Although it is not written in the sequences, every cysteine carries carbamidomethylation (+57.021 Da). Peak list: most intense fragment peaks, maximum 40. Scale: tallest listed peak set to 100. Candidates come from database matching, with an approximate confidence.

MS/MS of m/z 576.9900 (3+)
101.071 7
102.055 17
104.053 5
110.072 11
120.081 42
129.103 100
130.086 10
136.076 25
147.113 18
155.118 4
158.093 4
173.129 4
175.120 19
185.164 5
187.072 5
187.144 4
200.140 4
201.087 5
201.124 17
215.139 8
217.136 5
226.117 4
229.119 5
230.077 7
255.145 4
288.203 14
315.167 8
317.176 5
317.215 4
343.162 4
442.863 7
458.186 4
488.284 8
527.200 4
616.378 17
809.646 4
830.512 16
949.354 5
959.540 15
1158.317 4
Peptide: AKDLNDIETLKAEIR
Confidence: firm, 99%
Not ruled out: none
Elemental formula: C74H129N21O26
Mass error: +3.7 ppm
Intensity explained: 25%
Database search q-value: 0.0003
Neutral mass: 1727.948 Da
Order not fixed by the main ion series: A1-K2, L4-E8, T9-L10, A12-E13
Peaks accounted for:
- y1, 175.120
- y2, 288.203
- y4, 488.284
- y5, 616.378
- y7, 830.512
- b2, 200.140
- b3, 315.167
- y1-NH3, 158.093
- int DLN, 343.162
- int DLND, 458.186
- imm E, 102.055

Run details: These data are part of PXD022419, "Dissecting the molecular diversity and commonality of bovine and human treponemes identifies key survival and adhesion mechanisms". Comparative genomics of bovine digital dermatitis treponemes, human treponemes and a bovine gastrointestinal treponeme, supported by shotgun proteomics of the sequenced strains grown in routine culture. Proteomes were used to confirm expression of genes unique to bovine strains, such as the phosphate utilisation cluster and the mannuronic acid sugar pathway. Conditions of this sample: material: cell pellet. Protease for the digest: trypsin. Measured on Q Exactive.